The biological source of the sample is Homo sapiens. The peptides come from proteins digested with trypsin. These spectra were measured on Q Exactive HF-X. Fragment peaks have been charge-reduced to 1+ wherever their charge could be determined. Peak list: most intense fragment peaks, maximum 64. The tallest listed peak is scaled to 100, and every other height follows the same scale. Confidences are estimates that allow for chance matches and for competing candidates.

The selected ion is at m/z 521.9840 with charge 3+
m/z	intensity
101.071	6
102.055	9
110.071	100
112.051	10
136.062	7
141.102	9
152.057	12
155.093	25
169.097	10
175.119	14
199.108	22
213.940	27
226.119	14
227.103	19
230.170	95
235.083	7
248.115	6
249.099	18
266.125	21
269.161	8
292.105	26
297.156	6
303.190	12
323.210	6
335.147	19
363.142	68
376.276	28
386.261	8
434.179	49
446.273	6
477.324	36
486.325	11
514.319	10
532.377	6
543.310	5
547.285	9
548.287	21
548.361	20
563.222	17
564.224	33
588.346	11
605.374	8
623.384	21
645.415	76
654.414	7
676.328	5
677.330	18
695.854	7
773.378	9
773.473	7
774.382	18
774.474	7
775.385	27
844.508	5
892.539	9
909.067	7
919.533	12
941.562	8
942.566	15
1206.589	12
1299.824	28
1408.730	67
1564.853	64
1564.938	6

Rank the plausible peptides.
HQK(+229.16)PAGAPATK(+229.16)
Probability correct: 0.99
Close rivals: -

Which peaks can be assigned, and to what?
101.071 is Imm-Q, 110.071 is Imm-H, 226.119 is int PAG, 230.170 is intact tag, 248.115 is b(2)-H2O, 249.099 is b(2)-NH3, 266.125 is b(2), 297.156 is int PAGA, 303.190 is b(3)-H2O²⁺, 323.210 is y(4)²⁺, 376.276 is y(1), 477.324 is y(2), 548.361 is y(3), 605.374 is b(3)-H2O, 623.384 is b(3), 645.415 is y(4), 654.414 is int QK(+229.16)PA, 773.473 is y(6), 844.508 is y(7), 919.533 is b(7), 941.562 is y(8)

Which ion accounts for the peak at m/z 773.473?
m/z 773.473: y(6), the last 6 residues (GAPATK), charge 1+.

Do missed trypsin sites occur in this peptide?
No.

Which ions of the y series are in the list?
y1, y2, y3, y4, y6, y7 and y8.

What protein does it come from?
Signal recognition particle subunit SRP72 (SRP72, O76094), residues 646 to 656.